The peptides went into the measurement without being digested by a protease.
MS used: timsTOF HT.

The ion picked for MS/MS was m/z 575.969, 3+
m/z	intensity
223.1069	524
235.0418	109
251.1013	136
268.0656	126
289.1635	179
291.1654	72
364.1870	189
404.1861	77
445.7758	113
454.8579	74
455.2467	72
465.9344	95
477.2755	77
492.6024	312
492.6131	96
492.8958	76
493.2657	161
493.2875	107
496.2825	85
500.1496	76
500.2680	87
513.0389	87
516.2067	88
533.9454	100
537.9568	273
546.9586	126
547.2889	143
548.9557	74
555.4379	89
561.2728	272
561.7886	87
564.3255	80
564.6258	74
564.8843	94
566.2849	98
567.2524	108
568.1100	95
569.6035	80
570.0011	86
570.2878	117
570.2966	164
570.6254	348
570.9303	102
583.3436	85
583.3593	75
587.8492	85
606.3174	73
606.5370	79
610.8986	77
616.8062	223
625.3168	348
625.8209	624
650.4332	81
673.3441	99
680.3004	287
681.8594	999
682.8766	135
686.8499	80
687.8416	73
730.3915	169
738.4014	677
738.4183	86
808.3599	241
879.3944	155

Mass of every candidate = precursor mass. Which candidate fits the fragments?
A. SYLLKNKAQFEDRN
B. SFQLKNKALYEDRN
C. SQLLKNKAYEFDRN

SYLLKNKAQFEDRN (A). b and y ions matched in the spectrum: 12 for A, 4 for B and 3 for C.

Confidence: 0.99
Assigned peaks: y2 = 289.16, y3 = 404.19, y5 = 680.30, y6 = 808.36, y7 = 879.39, y9^2+ = 561.27, y10^2+ = 625.32, y11^2+ = 681.86, y12^2+ = 738.40, y12^3+ = 492.60, y13^3+ = 546.96, b2 = 251.10, b3 = 364.19, b4 = 477.28, y4-NH3 = 516.21, y10-NH3^2+ = 616.81, y11-NH3^2+ = 673.34, a2 = 223.11, precursor-NH3^3+ = 570.30, y13^3+ iso1 = 547.29